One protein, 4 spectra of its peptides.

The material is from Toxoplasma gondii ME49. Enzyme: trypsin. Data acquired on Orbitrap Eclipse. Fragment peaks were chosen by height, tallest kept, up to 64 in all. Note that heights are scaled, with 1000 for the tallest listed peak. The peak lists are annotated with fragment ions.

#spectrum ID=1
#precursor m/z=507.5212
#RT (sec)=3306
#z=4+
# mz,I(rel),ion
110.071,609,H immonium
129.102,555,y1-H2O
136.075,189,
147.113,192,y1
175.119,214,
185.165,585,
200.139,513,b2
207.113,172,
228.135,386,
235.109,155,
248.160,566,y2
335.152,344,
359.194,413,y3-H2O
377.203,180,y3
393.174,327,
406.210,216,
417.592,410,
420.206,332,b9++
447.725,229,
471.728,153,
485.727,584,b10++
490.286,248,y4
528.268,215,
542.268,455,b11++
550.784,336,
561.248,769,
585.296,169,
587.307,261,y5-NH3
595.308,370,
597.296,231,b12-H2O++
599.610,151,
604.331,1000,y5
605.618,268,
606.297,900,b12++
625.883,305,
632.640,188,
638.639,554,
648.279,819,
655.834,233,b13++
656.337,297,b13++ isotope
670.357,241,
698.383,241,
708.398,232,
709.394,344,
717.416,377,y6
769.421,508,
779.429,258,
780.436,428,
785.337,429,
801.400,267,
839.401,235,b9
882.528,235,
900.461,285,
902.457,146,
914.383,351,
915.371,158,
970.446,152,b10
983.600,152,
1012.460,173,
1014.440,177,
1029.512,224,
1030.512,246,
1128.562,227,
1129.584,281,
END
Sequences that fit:
1. AKTEGSAGHMIQVLNLETK [secure]
Looks chimeric with: LVDRVDALMVEHSPEC(cam)R, charge 4, m/z 507.25; its peaks: y1 175.119, y2 335.152, y4 561.248, y5 648.279, b6 698.383, b7 769.421, y6 785.337, y7 914.383

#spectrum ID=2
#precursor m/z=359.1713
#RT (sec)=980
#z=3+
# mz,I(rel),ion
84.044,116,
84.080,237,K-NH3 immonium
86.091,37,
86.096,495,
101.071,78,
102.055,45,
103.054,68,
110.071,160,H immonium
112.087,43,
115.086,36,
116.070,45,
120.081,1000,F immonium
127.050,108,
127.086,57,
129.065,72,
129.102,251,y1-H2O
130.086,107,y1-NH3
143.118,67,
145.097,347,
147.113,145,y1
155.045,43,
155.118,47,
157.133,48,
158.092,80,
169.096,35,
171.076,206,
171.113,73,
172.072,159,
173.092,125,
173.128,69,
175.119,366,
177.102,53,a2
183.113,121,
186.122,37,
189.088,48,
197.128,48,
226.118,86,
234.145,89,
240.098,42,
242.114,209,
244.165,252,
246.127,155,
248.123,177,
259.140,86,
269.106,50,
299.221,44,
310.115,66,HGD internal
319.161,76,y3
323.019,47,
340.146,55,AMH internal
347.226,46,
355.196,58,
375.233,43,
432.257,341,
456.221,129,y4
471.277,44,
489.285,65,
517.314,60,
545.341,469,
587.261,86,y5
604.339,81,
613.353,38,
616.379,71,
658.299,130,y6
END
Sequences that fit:
1. FGNVAMHGDK [secure]

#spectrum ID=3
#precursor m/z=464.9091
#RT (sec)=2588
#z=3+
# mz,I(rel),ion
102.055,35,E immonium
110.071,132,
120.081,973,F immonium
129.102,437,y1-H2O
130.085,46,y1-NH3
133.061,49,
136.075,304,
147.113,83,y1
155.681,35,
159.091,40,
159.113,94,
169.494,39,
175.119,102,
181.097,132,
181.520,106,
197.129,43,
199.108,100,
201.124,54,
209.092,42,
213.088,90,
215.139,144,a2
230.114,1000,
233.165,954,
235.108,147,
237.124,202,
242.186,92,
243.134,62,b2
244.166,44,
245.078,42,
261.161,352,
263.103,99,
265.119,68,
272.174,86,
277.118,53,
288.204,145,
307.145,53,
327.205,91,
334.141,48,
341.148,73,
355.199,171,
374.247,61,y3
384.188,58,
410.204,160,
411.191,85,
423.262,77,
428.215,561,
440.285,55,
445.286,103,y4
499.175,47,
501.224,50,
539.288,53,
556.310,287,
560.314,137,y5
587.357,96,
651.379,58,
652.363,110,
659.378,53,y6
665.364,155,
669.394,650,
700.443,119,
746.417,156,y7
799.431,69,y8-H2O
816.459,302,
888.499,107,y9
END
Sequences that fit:
1. LEDFAASVDAARK [secure]

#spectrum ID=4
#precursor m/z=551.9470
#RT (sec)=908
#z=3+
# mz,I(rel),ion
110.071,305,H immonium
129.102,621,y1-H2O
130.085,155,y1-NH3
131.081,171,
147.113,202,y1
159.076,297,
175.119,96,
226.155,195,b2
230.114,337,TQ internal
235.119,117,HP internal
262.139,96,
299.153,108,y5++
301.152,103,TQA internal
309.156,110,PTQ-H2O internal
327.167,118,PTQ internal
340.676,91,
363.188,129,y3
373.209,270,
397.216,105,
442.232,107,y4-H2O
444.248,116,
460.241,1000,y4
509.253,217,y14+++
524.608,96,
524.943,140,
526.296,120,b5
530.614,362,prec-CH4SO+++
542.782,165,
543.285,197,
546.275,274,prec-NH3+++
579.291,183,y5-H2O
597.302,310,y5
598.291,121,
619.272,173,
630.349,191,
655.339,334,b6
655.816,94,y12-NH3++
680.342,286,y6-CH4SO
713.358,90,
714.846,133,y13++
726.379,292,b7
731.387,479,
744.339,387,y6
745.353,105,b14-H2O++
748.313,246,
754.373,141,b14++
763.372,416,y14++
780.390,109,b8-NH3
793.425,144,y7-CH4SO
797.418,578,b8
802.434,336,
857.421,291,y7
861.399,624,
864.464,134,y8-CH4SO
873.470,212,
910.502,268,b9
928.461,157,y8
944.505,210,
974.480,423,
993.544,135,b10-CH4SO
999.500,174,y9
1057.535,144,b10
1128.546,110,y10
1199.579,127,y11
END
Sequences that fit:
1. KPTQAEAALM(ox)HPSEK [secure]

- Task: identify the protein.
  Clathrin heavy chain (TGME49_290950, S8G8J0).